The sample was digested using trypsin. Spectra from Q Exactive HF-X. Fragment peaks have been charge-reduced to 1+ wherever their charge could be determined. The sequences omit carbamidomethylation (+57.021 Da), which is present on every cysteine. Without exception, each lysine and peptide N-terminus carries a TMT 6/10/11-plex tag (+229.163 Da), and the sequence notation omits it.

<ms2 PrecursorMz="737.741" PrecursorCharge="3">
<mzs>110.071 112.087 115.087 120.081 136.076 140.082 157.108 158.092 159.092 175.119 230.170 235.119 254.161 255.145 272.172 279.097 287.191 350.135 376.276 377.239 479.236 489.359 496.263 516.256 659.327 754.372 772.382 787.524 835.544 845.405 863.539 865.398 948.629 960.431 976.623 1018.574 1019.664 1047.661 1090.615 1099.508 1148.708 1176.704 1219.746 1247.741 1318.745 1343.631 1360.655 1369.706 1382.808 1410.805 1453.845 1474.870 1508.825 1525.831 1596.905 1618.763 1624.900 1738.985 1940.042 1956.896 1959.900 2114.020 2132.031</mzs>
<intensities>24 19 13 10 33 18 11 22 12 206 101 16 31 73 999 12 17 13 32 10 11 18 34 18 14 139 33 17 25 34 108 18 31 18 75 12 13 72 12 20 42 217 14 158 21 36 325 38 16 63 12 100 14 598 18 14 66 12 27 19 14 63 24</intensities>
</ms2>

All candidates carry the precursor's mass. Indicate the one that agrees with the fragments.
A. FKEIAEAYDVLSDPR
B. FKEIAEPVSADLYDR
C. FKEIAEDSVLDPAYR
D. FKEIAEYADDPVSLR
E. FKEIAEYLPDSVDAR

A, that is, FKEIAEAYDVLSDPR.

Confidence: 99%
Labelled peaks: {"272.172": "y2", "1525.831": "b9", "1176.704": "b6", "175.119": "y1", "1247.741": "b7", "863.539": "b3", "230.170": "whole tag", "976.623": "b4", "255.145": "y2-NH3", "1047.661": "b5", "1624.900": "b10", "1410.805": "b8", "1148.708": "a6", "136.076": "immonium Y", "254.161": "y2-H2O", "948.629": "a4", "1940.042": "b13", "835.544": "a3", "158.092": "y1-NH3", "112.087": "immonium R-NH3", "1596.905": "a10", "1382.808": "a8", "1219.746": "a7", "350.135": "internal AYD", "1019.664": "a5", "279.097": "internal YD", "157.108": "y1-H2O", "120.081": "immonium F", "377.239": "b1"}